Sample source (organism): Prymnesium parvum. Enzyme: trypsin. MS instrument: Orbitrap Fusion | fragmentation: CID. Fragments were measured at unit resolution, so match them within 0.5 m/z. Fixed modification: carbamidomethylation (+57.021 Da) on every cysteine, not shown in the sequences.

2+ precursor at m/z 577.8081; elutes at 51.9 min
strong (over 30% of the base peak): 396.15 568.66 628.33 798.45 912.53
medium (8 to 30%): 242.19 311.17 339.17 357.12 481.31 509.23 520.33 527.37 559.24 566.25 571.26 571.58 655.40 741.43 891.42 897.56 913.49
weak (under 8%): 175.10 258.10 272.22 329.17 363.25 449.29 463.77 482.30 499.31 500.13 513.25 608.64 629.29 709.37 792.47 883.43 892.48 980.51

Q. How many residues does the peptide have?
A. 12 residues long.

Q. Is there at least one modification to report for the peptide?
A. None.

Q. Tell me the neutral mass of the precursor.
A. Result 1153.602 Da; calc: (m/z − 1.00728) × 2.

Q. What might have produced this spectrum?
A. {"EGAVGLGPEAVR": 0.99}

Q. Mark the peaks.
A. 175.10 -> y1, 258.10 -> b3, 329.17 -> a4, 339.17 -> b4-H2O, 357.12 -> b4, 396.15 -> b5-H2O, 449.29 -> y9²⁺, 499.31 -> a6, 509.23 -> b6-H2O, 513.25 -> y11²⁺, 527.37 -> b6, 566.25 -> b7-H2O, 568.66 -> precursor-H2O²⁺, 571.26 -> y5, 628.33 -> y6, 629.29 -> y6 M+1, 741.43 -> y7, 792.47 -> b9-H2O, 798.45 -> y8, 897.56 -> y9, 980.51 -> b11

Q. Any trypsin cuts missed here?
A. It has none.

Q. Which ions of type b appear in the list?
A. b3, b4, b6 and b11.

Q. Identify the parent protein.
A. Protein kinase domain-containing protein (AB1Y20_020725, A0AB34JY93), residues 293 to 304.

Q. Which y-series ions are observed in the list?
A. y1, y5, y6, y7, y8, y9 and y11.